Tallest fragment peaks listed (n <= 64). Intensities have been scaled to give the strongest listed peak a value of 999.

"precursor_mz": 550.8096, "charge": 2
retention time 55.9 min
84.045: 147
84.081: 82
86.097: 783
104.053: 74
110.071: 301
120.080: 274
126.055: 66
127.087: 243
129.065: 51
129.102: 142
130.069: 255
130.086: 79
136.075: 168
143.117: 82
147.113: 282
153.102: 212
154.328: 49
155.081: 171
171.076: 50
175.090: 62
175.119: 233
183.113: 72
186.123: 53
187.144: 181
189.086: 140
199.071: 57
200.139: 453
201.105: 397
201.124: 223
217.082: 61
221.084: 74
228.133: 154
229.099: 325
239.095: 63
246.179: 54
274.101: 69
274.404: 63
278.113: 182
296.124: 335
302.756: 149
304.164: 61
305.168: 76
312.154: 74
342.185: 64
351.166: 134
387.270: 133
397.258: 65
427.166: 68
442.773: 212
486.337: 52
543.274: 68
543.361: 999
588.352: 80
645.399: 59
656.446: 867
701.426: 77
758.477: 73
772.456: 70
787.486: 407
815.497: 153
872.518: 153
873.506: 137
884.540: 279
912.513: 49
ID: ESPMLGVVLR
How sure: 0.99
PTMs: none | Precursor error: -1.2 ppm | Matched intensity: 50% | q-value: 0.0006 | Measured neutral mass: 1099.605 Da
Explained peaks: 543.361 y5; 656.446 y6; 86.097 imm L/I; 787.486 y7; 201.105 internal PM-CO; 296.124 b3-H2O; 229.099 internal PM; 884.540 y8; 175.119 y1; 442.773 y8(2+); 84.045 imm E-H2O; 189.086 a2; 387.270 y3; 104.053 imm M; 427.166 b4-H2O; 342.185 internal PML; 217.082 b2; 199.071 b2-H2O; 486.337 y4

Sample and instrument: The sample was obtained from Drosophila melanogaster. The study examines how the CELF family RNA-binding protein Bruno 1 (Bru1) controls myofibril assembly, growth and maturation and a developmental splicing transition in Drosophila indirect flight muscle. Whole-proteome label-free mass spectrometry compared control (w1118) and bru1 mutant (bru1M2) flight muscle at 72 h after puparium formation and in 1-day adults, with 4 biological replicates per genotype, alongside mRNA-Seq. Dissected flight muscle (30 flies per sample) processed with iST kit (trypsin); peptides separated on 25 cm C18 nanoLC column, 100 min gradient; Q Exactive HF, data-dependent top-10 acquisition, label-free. Conditions of this sample: material: flight muscle. Digest: trypsin. Fragment spectra were generated by HCD and measured on Q Exactive HF.